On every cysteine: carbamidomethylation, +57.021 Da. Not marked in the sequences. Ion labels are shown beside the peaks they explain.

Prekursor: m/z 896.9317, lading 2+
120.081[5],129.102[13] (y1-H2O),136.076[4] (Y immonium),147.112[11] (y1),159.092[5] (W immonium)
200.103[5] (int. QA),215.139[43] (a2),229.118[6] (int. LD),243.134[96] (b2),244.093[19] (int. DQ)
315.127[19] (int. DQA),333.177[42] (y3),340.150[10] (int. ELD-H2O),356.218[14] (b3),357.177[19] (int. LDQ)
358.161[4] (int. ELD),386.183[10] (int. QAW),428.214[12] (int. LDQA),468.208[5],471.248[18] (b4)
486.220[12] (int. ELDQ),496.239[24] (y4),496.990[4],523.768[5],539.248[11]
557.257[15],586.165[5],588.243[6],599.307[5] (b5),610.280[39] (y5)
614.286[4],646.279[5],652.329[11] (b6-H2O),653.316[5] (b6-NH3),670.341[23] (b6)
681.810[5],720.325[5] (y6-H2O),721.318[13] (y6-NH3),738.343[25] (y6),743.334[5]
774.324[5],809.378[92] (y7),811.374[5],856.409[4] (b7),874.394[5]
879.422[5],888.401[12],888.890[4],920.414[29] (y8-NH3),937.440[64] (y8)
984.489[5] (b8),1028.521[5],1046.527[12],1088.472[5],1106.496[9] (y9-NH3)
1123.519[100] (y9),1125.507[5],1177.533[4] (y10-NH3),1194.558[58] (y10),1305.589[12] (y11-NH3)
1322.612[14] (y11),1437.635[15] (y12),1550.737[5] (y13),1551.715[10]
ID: LELDQAWQAQNYGEK
Match confidence: secure
PTMs: none
Chemical formula: C79H117N21O27
Calculated monoisotopic mass: 1791.8428 Da
Precursor mass error: +3.4 ppm
Taxon: Homo sapiens

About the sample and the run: The origin of the sample is Homo sapiens. Peptides were fragmented with HCD.